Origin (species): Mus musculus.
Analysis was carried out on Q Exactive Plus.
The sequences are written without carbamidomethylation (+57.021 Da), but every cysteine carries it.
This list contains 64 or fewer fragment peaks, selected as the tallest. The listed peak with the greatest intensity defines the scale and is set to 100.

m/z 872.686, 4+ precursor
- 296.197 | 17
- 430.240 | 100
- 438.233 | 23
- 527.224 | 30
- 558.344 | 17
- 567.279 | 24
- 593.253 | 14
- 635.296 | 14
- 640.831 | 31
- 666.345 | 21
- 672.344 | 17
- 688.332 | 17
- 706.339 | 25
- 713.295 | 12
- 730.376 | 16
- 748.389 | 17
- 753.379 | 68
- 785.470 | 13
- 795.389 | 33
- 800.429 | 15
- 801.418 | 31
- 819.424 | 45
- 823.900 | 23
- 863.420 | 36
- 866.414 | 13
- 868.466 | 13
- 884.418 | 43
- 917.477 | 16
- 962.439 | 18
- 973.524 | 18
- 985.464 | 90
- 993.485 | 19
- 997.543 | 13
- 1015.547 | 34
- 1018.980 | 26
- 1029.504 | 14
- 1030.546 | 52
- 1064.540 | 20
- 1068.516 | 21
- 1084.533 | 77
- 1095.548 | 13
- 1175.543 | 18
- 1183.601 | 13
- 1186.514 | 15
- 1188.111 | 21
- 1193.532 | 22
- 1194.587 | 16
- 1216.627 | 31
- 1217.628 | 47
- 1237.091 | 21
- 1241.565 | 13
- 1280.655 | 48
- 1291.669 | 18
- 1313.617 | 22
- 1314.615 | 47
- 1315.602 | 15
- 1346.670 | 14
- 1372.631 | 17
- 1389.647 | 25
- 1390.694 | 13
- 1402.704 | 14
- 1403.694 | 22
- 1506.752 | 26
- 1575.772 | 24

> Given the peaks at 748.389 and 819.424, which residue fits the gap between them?
A difference of 71.035 is observed; it matches alanine (A), residue mass 71.037.

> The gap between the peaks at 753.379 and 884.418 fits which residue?
gap=131.039; residue=methionine (M); residue mass=131.040

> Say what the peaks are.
{"y3": 438.23, "y4": 567.28, "y5": 666.35, "y6": 753.38, "y7": 884.42, "y8": 985.46, "y9": 1084.53, "y10": 1183.60, "y11": 1280.66, "y11^2": 640.83, "y13": 1506.75, "y17^2": 993.49, "y22^2": 1237.09, "b7": 748.39, "b8": 819.42, "b10": 1015.55, "y7-H2O": 866.41, "y14-H3PO4": 1575.77, "y19-H3PO4^2": 1030.55, "y22-H3PO4^2": 1188.11, "b7-H2O": 730.38, "b8-H2O": 801.42, "b10-H2O": 997.54, "int PVV": 296.20}

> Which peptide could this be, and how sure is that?
#1 ILDSFTAAPVPMSTAALKS(ph)PEPVVTMSVEYQK, 0.95

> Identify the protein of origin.
Protein SON (Son, Q9QX47), residues 238 to 269.

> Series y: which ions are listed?
y3, y4, y5, y6, y7, y8, y9, y10, y11, y13, y17 and y22.

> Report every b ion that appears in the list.
b7, b8 and b10.